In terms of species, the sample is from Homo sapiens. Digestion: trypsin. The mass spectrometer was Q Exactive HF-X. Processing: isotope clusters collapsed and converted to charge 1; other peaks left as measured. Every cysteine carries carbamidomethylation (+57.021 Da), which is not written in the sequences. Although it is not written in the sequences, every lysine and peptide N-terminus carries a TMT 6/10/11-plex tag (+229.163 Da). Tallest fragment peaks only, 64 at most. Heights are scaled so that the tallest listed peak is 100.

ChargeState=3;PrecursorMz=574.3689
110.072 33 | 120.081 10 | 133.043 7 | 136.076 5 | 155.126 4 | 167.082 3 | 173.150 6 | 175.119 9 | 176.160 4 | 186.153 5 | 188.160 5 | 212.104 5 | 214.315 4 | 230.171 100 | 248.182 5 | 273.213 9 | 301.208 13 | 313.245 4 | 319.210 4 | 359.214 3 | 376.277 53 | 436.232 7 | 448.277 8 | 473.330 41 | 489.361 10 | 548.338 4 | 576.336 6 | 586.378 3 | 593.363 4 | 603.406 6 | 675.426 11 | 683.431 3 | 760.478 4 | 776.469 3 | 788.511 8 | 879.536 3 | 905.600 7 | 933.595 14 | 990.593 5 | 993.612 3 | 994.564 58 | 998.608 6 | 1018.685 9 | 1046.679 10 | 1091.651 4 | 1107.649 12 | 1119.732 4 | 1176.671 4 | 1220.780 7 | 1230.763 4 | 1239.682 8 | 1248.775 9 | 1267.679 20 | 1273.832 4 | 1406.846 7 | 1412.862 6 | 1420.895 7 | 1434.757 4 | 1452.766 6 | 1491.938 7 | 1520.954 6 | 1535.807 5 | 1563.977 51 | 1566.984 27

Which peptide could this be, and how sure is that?
AFQKLTTPK 0.99

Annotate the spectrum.
- imm(F), 120.081
- cleaved tag, 230.171
- a1, 273.213
- b1, 301.208
- y1, 376.277
- b2, 448.277
- y2, 473.330
- a3, 548.338
- b3, 576.336
- y4, 675.426
- y5, 788.511
- a4, 905.600
- b4, 933.595
- a5, 1018.685
- b5, 1046.679
- a7, 1220.780
- b7-H2O, 1230.763
- b7, 1248.775
- y7, 1273.832
- y8, 1420.895